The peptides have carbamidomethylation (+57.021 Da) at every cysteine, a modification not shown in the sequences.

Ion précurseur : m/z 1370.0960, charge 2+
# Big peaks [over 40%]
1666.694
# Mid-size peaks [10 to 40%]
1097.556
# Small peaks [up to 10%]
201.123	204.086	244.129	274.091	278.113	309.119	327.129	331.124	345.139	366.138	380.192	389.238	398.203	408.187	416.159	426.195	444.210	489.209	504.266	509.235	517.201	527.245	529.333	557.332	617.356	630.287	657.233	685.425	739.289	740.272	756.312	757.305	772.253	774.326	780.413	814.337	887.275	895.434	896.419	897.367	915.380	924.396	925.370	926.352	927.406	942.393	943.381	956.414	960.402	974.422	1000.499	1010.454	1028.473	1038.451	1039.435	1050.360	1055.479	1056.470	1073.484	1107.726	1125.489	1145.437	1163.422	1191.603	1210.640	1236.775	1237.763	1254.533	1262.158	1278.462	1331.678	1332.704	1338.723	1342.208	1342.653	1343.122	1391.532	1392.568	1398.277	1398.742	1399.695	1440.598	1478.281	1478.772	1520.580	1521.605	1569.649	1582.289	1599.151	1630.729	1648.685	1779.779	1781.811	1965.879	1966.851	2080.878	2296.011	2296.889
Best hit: ENTVTNDWIPEGEEDDDYLDLEK, 99%
Monoisotopic mass: 2738.1719 Da; Error: +2.0 ppm; Backbone bonds with an ion: 16 of 22; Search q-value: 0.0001; Source protein: Heparin cofactor 2 (SERPIND1, P05546); Protein positions: 62-84; Observed mass: 2738.177 Da; Order not fixed by the main ion series: E1-T3, T5-N6, G12-E13, L21-K23
Ion assignments:
1666.694 → y_14
1779.779 → y_15
1440.598 → y_12
943.381 → b_8-NH3
780.413 → y_6
1648.685 → y_14-H2O
1056.470 → b_9-NH3
426.195 → b_4-H2O
1010.454 → y_8
895.434 → y_7
942.393 → b_8-H2O
1073.484 → b_9
527.245 → b_5-H2O
327.129 → b_3-H2O
756.312 → b_7-H2O
974.422 → y_16-H2O^2
1055.479 → b_9-H2O
960.402 → b_8
504.266 → y_4
345.139 → b_3
757.305 → b_7-NH3
517.201 → internal-TNDW
1254.533 → y_10
1125.489 → y_9
1965.879 → y_16
774.326 → b_7
331.124 → internal-TND
617.356 → y_5
389.238 → y_3
416.159 → internal-NDW
1569.649 → y_13
444.210 → b_4
2080.878 → y_17
201.123 → internal-TV
657.233 → internal-PEGEED

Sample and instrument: The sample is from Homo sapiens. The sample: material: depleted plasma; treatment: adalimumab; clinical group: axial spondyloarthritis, responder. Digestion of the proteins employed trypsin. The instrument in this experiment was Q Exactive HF.